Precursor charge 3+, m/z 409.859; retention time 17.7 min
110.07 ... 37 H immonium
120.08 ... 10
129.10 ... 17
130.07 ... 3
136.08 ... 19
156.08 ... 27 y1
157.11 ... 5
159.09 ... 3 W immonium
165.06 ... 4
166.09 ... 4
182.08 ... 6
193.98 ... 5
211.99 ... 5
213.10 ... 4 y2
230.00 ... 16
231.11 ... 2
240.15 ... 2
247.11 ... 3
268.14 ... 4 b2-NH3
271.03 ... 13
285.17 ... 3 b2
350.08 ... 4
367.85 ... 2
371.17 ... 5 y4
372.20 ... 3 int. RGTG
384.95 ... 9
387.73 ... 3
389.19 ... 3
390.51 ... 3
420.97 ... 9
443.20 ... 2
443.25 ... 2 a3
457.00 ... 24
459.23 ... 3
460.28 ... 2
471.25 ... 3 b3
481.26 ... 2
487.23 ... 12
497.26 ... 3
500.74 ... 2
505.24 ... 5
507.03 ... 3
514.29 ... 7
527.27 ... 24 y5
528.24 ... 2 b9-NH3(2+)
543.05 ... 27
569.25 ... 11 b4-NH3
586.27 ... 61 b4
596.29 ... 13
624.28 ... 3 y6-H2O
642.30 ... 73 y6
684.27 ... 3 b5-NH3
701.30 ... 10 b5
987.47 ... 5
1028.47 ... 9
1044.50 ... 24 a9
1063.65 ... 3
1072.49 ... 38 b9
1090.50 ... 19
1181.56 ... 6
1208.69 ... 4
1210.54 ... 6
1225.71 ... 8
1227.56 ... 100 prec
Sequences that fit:
* RQWDDRGTGH	firm, 99%
Mods: none; Elemental formula: C50H74N20O17; Bonds covered: 7 of 9; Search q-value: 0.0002

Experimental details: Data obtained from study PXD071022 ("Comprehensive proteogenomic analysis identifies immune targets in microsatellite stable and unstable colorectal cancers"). Sampled organism(s): Homo sapiens. The sample: material: primary tumor tissue (colon); clinical group: colorectal adenocarcinoma; extract: HLA class I peptides (W6/32 immunoprecipitation). Keep in mind that nobody digested this sample with a protease before measuring it. Mass spectrometer used: Orbitrap Ascend.